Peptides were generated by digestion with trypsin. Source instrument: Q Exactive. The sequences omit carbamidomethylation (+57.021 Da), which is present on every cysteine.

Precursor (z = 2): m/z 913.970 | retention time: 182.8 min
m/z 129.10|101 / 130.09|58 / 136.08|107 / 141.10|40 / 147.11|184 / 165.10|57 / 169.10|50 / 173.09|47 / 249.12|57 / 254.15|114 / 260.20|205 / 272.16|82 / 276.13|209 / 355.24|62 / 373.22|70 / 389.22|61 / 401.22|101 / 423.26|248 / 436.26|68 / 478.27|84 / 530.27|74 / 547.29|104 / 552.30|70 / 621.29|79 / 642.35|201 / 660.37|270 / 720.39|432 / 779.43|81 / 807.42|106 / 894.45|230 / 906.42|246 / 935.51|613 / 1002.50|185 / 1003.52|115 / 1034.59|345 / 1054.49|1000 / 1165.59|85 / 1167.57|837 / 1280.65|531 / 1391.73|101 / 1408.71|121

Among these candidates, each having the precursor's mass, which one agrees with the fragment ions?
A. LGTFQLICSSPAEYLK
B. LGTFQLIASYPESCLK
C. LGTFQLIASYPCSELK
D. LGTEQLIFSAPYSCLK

A, which is LGTFQLICSSPAEYLK. Matched b and y ions by option: 14 for A, 9 for B, 9 for C and 4 for D.

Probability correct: 99%
Peak assignments: y1-H2O (129.10), y1-NH3 (130.09), imm. Y (136.08), int(PA-CO) (141.10), y1 (147.11), int(PA) (169.10), int(TF) (249.12), b3-H2O (254.15), y2 (260.20), b3 (272.16), int(FQ) (276.13), int(QLI) (355.24), int(FQL) (389.22), b4-H2O (401.22), y3 (423.26), b5-NH3 (530.27), b5 (547.29), y4 (552.30), b6-H2O (642.35), b6 (660.37), y6 (720.39), y7 (807.42), y8 (894.45), b9-H2O (1002.50), y9 (1054.49), y10 (1167.57), y11 (1280.65), y12 (1408.71)